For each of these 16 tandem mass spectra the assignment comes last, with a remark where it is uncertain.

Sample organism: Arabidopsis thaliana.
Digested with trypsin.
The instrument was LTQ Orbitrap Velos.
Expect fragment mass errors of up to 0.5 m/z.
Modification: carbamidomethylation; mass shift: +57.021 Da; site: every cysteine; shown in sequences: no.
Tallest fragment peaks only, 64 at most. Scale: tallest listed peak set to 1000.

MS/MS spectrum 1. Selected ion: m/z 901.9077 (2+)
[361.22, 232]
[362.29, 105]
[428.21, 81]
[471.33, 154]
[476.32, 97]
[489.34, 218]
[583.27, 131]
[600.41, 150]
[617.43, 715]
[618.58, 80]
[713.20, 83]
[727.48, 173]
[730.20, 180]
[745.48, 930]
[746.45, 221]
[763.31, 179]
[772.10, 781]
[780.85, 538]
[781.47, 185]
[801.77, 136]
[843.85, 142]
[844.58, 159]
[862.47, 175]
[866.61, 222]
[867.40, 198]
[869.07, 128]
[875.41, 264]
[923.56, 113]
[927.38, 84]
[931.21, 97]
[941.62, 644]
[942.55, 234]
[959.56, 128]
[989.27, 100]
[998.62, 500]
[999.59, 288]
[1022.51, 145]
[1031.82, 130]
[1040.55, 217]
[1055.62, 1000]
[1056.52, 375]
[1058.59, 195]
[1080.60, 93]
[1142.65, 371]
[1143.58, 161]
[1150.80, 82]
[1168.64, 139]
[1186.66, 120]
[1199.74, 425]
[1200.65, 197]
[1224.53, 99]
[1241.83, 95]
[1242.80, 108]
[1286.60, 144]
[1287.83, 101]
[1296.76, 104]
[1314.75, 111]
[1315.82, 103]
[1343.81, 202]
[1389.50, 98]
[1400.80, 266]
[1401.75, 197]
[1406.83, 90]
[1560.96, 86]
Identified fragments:
- 361.22: y3+
- 471.33: y4-H2O+
- 489.34: y4+
- 600.41: y5-NH3+ or y12++
- 617.43: y5+
- 618.58: y5+ isotope
- 727.48: y6-H2O+
- 745.48: y6+
- 746.45: y6+ isotope
- 772.10: y16-H2O++
- 780.85: y16++
- 844.58: y7+
- 862.47: b10+
- 923.56: y8-H2O+
- 941.62: y8+
- 942.55: y8+ isotope
- 959.56: b11+
- 998.62: y9+
- 999.59: y9+ isotope
- 1040.55: b12-H2O+
- 1055.62: y10+
- 1056.52: y10+ isotope
- 1058.59: b12+
- 1142.65: y11+
- 1143.58: y11+ isotope
- 1168.64: b13-H2O+
- 1186.66: b13+
- 1199.74: y12+
- 1200.65: y12+ isotope
- 1286.60: y13+ or a14+
- 1296.76: b14-H2O+
- 1314.75: b14+
- 1315.82: b14+ isotope
- 1343.81: y14+
- 1400.80: y15+
- 1401.75: y15+ isotope
Assignment: LECGGSGSGGPVQQQGER [confident]
Precursor mass error: -0.3 ppm

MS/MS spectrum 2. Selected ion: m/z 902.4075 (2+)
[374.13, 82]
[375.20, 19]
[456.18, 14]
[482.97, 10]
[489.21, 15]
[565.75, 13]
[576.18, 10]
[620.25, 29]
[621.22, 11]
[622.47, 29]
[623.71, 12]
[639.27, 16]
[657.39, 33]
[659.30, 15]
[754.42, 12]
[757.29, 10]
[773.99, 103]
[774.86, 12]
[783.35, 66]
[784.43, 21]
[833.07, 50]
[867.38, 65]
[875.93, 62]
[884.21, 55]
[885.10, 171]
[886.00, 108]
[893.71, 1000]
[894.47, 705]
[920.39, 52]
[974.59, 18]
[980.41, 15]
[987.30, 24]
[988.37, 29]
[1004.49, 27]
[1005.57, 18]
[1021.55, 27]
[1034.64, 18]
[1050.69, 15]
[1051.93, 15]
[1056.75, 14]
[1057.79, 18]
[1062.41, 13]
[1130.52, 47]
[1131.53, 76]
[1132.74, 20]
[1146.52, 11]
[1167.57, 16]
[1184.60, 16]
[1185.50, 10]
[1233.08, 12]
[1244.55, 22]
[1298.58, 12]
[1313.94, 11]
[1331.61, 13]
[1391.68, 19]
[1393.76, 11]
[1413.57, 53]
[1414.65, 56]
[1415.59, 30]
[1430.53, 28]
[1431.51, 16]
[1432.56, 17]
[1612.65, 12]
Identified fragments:
- 374.13: y3+
- 375.20: y3+ isotope
- 489.21: y4+
- 620.25: y5+
- 621.22: y5+ isotope
- 773.99: y13++
- 783.35: y6+
- 784.43: y6+ isotope
- 867.38: b8-NH3+
- 893.71: parent-H2O++
- 920.39: y7+
- 1004.49: b9-NH3+
- 1005.57: b9-NH3+ isotope
- 1021.55: b9+
- 1130.52: y9+
- 1244.55: y10+
- 1413.57: b12-NH3+
- 1414.65: b12-NH3+ isotope
- 1430.53: b12+
- 1431.51: b12+ isotope
Assignment: QESQSNPLHYMDQAR [confident]
Precursor mass error: -0.1 ppm

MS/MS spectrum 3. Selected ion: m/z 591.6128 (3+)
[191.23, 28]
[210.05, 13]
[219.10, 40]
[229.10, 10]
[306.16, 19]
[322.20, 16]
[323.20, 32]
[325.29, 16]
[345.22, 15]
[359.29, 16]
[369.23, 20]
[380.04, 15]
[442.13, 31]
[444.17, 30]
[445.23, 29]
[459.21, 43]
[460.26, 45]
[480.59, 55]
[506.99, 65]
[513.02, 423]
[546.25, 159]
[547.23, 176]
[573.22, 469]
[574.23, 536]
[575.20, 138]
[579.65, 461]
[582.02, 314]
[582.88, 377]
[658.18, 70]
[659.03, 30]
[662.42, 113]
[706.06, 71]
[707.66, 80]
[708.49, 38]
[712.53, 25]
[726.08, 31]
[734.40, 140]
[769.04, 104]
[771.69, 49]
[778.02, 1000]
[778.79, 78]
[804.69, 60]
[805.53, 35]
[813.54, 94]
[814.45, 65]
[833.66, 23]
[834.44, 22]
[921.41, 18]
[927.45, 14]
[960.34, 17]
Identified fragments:
- 191.23: a2+
- 219.10: b2+
- 306.16: b3+
- 662.42: y12++
- 706.06: y13++
- 734.40: y14++
- 769.04: y15-H2O++
- 778.02: y15++
- 813.54: y16++ or b8+
Assignment: FASGSYLSPSSHGYGQK [probable]
Precursor mass error: +0.0 ppm

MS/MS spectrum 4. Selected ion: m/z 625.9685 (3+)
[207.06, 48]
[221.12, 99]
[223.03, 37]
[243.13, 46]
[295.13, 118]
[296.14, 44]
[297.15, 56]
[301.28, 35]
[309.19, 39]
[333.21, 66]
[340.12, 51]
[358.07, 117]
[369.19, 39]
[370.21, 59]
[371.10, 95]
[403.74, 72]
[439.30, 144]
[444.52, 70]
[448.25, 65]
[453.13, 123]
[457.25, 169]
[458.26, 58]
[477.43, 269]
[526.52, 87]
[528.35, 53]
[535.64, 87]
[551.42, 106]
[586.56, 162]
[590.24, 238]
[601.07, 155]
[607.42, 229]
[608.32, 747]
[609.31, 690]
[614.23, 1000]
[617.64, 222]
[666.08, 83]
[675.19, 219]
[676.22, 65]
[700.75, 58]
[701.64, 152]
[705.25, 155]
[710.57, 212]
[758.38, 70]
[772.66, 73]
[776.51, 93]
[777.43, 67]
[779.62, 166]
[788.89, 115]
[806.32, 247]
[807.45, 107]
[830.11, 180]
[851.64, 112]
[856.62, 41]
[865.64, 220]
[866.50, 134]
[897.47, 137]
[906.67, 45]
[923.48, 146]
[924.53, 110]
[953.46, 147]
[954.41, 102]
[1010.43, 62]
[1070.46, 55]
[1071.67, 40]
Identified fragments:
- 333.21: y2+
- 340.12: b5-H2O+
- 358.07: b5+
- 403.74: y6++
- 439.30: b6-H2O+
- 448.25: y3+
- 457.25: b6+
- 458.26: b6+ isotope
- 477.43: y7++
- 528.35: b7+
- 535.64: b11++
- 586.56: b12++
- 675.19: b8+ or y10++
- 705.25: y5+
- 710.57: y11++
- 758.38: b9-H2O+
- 776.51: b9+
- 806.32: y6+
- 807.45: y6+ isotope
- 865.64: b16++ or y15-H2O++
- 923.48: b10+
- 924.53: b10+ isotope
- 953.46: y7+
- 954.41: y7+ isotope
- 1070.46: b11+
Assignment: AGATGVAFTFFTEQDWK [confident]
Precursor mass error: -0.1 ppm

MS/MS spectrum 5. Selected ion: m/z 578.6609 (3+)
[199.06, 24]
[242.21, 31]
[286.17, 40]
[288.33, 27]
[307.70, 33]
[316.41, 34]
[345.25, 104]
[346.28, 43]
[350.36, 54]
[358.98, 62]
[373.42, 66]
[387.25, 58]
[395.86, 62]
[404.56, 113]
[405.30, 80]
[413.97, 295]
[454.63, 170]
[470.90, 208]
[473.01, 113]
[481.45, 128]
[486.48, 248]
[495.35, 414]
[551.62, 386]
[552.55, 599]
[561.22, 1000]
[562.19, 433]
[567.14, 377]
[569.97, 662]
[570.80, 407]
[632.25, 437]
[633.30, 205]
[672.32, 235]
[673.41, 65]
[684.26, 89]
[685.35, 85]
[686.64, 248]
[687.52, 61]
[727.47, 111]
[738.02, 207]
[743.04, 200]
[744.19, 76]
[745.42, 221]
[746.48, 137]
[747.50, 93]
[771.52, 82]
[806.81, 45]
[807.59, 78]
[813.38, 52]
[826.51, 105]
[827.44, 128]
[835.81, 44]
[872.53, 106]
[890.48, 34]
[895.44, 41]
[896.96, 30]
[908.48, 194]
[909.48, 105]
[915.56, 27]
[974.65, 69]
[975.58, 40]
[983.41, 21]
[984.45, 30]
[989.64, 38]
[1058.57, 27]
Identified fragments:
- 242.21: b2+
- 373.42: y7++
- 413.97: b8++
- 454.63: y8++
- 486.48: b9-H2O++
- 495.35: b9++
- 551.62: b10++
- 632.25: y6+
- 633.30: y6+ isotope
- 727.47: b7+
- 738.02: y14-H2O++
- 745.42: y7+
- 746.48: y7+ isotope
- 826.51: b8+
- 890.48: y8-H2O+
- 908.48: y8+
- 909.48: y8+ isotope
- 989.64: b9+
Assignment: IKTPSLSVYLTPEASK [probable]
Precursor mass error: -0.1 ppm

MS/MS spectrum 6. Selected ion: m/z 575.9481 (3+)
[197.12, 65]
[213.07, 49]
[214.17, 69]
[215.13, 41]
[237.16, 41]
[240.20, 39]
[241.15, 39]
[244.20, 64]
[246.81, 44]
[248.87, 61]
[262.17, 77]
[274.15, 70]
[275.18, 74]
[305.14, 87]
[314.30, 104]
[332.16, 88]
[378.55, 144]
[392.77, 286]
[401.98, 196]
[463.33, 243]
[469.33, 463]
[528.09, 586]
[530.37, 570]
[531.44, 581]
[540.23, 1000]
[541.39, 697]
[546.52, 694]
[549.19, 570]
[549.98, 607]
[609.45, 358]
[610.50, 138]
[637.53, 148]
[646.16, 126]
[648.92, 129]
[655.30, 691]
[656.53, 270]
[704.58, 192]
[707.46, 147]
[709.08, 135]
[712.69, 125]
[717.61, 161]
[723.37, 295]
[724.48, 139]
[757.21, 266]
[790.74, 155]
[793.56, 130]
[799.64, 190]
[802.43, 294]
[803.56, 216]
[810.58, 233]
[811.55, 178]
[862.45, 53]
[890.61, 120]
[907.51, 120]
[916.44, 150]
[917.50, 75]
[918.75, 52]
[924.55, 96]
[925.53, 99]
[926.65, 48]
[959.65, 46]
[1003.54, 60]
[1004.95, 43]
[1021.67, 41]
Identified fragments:
- 197.12: b2-NH3+
- 214.17: b2+
- 275.18: y2+
- 392.77: b8-H2O++
- 401.98: b8++
- 609.45: y6+
- 610.50: y6+ isotope
- 655.30: b7+
- 723.37: y7+
- 724.48: y7+ isotope
- 757.21: y15++
- 790.74: b16++
- 802.43: b8+
- 810.58: y8+
- 907.51: y9-NH3+
- 916.44: b9+
- 917.50: b9+ isotope
- 924.55: y9+
- 1003.54: b10+
Assignment: GRPEAGSFNSNGGGYKK [confident]
Precursor mass error: -0.3 ppm; Source protein: Zinc finger CCCH domain-containing protein 36 (At3g12130, Q9C7C3); Species: Arabidopsis thaliana

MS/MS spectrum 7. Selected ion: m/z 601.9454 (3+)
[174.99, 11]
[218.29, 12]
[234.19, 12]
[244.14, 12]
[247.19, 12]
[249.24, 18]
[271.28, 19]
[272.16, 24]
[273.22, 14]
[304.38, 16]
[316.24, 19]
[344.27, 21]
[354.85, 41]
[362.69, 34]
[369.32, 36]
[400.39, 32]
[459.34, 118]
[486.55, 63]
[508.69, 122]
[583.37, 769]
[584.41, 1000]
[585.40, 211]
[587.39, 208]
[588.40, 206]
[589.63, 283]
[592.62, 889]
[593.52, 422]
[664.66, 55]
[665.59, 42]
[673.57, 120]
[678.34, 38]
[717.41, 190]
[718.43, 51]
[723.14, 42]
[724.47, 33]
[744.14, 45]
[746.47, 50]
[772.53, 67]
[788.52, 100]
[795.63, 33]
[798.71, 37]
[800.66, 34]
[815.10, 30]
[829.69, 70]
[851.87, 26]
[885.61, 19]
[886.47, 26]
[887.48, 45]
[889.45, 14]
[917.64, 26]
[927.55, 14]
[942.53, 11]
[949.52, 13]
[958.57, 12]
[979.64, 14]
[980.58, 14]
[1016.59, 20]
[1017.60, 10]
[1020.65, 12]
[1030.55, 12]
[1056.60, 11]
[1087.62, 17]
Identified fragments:
- 459.34: y4+
- 508.69: b9++
- 588.40: y5+
- 673.57: b12++
- 717.41: y6+
- 718.43: y6+ isotope
- 788.52: y7+
- 887.48: b8+
- 917.64: y8+
- 1016.59: b9+
- 1017.60: b9+ isotope
Assignment: KLEGEESNEAEEPSQK [probable]
Precursor mass error: -1.5 ppm; Source protein: UBP1-associated protein 2A (UBA2A, Q9LES2); Species: Arabidopsis thaliana

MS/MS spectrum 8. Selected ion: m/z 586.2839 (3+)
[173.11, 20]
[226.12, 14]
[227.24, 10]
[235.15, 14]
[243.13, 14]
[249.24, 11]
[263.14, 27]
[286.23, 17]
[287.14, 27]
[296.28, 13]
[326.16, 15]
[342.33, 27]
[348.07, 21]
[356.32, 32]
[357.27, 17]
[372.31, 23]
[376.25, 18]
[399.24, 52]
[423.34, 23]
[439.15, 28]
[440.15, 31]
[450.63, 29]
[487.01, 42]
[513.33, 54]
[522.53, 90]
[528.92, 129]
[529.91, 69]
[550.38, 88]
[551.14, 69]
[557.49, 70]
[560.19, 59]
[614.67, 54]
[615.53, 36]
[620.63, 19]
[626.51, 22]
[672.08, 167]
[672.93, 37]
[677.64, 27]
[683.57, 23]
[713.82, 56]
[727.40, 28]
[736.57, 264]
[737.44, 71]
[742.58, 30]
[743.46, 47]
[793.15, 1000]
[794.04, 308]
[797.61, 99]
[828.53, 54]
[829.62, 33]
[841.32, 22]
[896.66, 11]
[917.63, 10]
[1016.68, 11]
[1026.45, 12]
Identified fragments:
- 522.53: y8++
- 528.92: y13+++
- 672.08: y11++
- 736.57: y12++
- 793.15: y13++
- 828.53: y14++
- 841.32: y6+
Assignment: TALEDLASDKFFEDR [confident]
Precursor mass error: -1.0 ppm

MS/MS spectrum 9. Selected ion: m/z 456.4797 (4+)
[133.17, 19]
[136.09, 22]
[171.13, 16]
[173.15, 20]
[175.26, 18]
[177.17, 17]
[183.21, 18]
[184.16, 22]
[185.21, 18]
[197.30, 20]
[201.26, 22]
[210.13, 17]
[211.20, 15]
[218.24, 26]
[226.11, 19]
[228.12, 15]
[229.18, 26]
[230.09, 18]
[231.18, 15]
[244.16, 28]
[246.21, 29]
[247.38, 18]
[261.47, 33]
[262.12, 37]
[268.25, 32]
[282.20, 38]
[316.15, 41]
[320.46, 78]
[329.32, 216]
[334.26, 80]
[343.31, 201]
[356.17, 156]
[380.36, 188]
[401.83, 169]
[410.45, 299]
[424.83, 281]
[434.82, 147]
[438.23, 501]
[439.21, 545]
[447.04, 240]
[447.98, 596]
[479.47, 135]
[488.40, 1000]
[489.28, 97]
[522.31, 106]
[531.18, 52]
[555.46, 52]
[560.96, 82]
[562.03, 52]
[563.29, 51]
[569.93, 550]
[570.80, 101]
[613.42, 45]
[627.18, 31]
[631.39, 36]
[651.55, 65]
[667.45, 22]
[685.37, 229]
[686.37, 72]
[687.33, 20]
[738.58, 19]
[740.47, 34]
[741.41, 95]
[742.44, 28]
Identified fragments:
- 136.09: imm Y
- 218.24: y2+
- 329.32: y3-H2O+
- 343.31: b6++
- 380.36: y10+++
- 424.83: b7++
- 434.82: y11+++
- 479.47: y9-H2O++
- 488.40: y9++
- 522.31: b5+
- 560.96: y10-H2O++
- 569.93: y10++
- 631.39: b11++
- 651.55: y11++
- 685.37: b6+
- 686.37: b6+ isotope
Assignment: VHGLDYYGKVETNEAK [probable]
Precursor mass error: -0.0 ppm

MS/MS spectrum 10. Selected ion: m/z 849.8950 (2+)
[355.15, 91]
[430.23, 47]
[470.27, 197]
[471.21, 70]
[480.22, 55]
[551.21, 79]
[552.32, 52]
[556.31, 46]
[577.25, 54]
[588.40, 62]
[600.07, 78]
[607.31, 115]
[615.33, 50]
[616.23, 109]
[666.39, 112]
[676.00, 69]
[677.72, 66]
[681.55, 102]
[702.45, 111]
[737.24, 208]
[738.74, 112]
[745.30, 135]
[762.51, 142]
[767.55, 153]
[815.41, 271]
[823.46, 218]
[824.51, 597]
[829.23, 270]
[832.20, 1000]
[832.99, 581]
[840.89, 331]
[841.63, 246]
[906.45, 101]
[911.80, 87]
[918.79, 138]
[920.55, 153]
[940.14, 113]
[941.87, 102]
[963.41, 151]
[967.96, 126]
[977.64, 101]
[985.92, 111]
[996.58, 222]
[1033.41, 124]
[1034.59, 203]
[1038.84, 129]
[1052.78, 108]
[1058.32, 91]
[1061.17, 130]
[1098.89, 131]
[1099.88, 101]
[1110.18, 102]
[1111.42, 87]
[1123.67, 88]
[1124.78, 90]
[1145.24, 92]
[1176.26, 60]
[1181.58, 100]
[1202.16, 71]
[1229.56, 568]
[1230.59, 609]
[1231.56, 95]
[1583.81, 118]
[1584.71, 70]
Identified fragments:
- 762.51: b7-NH3+
- 815.41: y7-H2O+
- 840.89: parent-H2O++
- 920.55: y8+
- 977.64: b9-H2O+
- 1034.59: y9+
- 1124.78: b10+
Assignment: HIEDGINSEEDELAK [probable]
Precursor mass error: +0.6 ppm

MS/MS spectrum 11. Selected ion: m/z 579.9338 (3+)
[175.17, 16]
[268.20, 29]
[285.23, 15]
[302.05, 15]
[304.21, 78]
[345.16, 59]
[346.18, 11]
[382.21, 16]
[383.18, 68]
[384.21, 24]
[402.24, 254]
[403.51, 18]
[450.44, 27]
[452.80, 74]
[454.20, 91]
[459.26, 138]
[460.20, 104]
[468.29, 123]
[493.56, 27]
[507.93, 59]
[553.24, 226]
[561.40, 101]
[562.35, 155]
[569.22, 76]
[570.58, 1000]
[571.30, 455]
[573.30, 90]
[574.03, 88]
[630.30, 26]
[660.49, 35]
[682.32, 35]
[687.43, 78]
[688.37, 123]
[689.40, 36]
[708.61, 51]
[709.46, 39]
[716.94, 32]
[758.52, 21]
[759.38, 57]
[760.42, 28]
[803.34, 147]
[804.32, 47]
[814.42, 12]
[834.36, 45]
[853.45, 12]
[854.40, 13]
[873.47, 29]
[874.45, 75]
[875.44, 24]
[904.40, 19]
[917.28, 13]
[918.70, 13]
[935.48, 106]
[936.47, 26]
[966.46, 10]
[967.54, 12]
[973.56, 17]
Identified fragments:
- 304.21: y2+
- 402.24: y3-NH3+ or y7++
- 452.80: y8++
- 459.26: b9-H2O++
- 468.29: b9++
- 573.30: b11-H2O++
- 630.30: b6+
- 660.49: b13++
- 687.43: b7+
- 688.37: y6-H2O+
- 803.34: y7+
- 804.32: y7+ isotope
- 834.36: b8+
- 935.48: b9+
- 936.47: b9+ isotope
Assignment: RDGSVDGFTPMGVDER [probable]
Precursor mass error: +0.4 ppm

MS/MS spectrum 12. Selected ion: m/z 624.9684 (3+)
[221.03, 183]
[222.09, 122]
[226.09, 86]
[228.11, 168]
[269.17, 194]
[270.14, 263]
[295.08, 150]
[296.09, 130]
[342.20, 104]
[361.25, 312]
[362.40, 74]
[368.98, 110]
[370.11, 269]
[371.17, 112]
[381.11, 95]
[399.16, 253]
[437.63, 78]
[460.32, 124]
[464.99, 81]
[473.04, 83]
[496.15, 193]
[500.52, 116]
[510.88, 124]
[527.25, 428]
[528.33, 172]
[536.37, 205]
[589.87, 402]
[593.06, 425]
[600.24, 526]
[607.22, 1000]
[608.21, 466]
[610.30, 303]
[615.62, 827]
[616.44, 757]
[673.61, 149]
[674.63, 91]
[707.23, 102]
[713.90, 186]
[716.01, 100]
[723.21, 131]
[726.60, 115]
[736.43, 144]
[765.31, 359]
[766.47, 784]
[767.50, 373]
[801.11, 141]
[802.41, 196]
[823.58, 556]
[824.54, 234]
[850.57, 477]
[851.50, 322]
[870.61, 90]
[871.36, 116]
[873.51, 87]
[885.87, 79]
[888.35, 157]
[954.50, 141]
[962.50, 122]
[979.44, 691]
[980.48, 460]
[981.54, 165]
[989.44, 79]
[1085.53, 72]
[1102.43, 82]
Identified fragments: -
Assignment: unassigned

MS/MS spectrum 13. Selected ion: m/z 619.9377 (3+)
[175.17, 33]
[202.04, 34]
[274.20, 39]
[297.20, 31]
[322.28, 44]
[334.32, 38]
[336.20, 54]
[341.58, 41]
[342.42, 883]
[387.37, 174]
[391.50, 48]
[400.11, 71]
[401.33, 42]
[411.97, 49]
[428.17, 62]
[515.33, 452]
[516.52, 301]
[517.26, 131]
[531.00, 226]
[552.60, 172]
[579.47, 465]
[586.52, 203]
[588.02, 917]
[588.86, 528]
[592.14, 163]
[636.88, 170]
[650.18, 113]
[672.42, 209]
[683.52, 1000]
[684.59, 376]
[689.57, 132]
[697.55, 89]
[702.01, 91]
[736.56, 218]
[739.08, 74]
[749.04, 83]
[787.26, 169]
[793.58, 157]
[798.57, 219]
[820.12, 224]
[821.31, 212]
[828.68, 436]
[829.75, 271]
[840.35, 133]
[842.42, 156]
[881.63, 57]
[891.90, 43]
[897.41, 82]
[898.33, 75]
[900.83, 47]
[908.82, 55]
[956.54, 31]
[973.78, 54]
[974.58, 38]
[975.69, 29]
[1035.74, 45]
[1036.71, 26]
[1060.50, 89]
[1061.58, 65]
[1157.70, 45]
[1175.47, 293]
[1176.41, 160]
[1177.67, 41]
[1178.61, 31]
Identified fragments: -
Assignment: none found

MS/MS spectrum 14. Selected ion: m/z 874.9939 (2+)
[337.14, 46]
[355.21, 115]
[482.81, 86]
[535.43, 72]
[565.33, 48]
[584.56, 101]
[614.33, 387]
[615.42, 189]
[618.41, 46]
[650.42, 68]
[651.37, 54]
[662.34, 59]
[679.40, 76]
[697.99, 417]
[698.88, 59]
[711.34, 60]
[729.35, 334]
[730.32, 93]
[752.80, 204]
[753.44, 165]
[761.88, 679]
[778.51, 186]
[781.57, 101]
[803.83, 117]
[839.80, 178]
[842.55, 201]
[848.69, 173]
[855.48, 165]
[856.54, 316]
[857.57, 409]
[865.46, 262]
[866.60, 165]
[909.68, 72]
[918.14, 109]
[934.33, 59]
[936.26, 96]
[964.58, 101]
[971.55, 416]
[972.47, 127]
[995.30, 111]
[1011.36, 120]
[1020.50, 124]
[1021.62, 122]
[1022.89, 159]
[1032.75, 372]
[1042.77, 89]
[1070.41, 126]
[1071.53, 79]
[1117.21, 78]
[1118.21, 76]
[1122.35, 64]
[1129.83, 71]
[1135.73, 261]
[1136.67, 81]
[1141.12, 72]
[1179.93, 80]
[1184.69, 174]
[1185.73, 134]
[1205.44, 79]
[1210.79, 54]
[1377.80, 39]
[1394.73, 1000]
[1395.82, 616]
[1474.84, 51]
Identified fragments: -
Assignment: none found

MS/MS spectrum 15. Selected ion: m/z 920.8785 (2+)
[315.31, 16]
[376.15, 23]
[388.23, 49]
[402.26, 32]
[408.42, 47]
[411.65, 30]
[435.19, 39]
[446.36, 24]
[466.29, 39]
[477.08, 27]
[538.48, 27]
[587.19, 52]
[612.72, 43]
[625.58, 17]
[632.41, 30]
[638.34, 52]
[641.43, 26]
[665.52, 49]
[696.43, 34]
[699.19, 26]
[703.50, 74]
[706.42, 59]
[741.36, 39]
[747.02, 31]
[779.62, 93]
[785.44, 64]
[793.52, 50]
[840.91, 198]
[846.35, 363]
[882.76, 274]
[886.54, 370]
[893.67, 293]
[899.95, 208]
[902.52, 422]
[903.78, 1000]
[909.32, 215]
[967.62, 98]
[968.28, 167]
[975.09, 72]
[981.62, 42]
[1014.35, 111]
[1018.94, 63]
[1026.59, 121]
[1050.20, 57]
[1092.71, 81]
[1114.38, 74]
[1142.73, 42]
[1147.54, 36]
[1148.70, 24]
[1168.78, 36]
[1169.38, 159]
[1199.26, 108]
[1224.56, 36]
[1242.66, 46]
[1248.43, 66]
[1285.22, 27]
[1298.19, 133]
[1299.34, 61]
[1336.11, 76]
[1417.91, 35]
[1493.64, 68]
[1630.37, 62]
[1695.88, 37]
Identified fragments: -
Assignment: no peptide assigned

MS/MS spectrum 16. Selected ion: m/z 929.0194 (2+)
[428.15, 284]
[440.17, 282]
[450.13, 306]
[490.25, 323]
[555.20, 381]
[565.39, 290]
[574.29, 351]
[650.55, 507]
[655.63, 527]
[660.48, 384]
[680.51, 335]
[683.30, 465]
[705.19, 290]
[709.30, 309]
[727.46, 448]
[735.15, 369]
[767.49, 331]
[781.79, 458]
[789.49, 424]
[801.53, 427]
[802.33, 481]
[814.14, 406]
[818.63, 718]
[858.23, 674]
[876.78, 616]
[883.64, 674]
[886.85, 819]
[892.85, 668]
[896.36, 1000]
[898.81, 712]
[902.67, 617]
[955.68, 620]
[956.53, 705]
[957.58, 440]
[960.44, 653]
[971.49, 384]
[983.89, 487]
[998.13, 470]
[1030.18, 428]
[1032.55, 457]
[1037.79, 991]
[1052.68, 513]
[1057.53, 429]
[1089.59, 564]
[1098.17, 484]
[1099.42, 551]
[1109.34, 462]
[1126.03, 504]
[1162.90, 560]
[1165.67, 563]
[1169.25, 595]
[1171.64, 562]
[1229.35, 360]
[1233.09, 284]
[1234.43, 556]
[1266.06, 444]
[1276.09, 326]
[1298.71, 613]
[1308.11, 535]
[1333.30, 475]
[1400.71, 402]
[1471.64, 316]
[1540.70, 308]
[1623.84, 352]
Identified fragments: -
Assignment: unknown